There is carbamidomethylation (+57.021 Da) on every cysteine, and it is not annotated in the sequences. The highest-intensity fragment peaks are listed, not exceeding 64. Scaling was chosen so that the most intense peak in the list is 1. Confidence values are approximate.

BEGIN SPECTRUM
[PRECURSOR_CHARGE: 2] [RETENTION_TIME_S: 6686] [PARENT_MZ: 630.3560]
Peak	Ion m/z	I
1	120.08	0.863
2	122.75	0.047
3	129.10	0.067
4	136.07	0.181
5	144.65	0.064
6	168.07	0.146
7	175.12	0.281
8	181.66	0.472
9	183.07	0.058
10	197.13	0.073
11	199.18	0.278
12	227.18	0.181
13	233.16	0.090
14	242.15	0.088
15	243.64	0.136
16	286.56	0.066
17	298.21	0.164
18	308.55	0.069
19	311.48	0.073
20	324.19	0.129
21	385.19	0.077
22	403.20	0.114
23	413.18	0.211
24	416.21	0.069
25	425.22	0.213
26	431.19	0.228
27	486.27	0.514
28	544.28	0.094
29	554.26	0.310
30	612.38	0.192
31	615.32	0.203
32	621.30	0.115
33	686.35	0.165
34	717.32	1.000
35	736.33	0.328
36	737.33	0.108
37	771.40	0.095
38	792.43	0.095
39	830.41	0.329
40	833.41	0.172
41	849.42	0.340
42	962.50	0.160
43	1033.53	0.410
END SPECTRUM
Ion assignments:
y1: 175.12
y5: 621.30
y6: 736.33
y7: 849.42
y7²⁺: 425.22
y8: 962.50
y9: 1033.53
b2: 227.18
b3: 298.21
y7-H2O²⁺: 416.21
a2: 199.18
Rank 1: LLALIDMLSDR (high, 99%)
Precursor mass error: +1.5 ppm; Backbone bonds with an ion: 6 of 10; Source protein: Possible transcriptional regulatory protein (Rv0348, O06299); Residues: 125-135; Species: Mycobacterium tuberculosis; Measured neutral mass: 1258.697 Da

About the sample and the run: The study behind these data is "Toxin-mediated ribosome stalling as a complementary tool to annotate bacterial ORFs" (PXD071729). The sample was obtained from Mycobacterium tuberculosis H37Rv. Protease used: trypsin. These spectra were measured on Orbitrap Eclipse.